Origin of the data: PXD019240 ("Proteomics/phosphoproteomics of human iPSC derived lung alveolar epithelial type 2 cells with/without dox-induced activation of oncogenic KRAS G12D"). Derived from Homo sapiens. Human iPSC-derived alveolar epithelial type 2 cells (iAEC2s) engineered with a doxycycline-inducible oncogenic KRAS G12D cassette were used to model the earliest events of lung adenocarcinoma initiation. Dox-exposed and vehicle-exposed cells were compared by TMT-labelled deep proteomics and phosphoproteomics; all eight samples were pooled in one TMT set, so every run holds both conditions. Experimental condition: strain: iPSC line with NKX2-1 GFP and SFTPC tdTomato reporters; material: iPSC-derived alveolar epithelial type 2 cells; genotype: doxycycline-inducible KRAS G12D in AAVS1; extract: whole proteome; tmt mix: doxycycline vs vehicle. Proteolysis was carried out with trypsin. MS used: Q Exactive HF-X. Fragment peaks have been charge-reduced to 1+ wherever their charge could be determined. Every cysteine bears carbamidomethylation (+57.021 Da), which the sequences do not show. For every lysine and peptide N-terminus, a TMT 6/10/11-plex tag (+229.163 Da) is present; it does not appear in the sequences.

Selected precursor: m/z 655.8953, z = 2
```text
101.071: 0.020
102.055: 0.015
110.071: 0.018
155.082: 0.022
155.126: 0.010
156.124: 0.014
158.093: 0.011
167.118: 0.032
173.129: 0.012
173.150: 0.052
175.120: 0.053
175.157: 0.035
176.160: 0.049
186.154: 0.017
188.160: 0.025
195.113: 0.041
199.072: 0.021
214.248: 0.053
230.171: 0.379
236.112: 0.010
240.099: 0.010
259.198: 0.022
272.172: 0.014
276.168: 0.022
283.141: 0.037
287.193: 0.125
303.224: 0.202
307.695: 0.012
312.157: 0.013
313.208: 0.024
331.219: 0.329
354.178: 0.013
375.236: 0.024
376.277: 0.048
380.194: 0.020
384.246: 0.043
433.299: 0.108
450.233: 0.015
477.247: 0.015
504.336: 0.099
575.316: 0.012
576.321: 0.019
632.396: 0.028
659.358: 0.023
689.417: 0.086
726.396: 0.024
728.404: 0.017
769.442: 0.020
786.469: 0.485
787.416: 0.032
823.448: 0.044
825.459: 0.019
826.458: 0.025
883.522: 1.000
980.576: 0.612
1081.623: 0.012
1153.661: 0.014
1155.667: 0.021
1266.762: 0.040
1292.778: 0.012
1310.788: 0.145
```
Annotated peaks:
101.07: Q immonium
155.08: PG internal
167.12: PP-CO internal
195.11: PP internal
230.17: tag ion
283.14: PGQ internal
303.22: a1
331.22: b1
354.18: PGQA internal
376.28: y1
380.19: PPGQ internal
433.30: y2
477.25: PPPGQ internal
504.34: y3
632.40: y4
689.42: y5
769.44: y6-NH3
786.47: y6
883.52: y7
980.58: y8
1310.79: p
Interpretation: TPPPGQAGK
Match probability: 99%
PTMs: only the fixed ones | Theoretical neutral mass: 1309.7760 Da | Mass error: +0.1 ppm | Explained intensity: 78% | Cleavages seen: 8 of 8 | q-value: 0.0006 | Taxon: Homo sapiens | Measured neutral mass: 1309.776 Da | Stretches of unproven order: none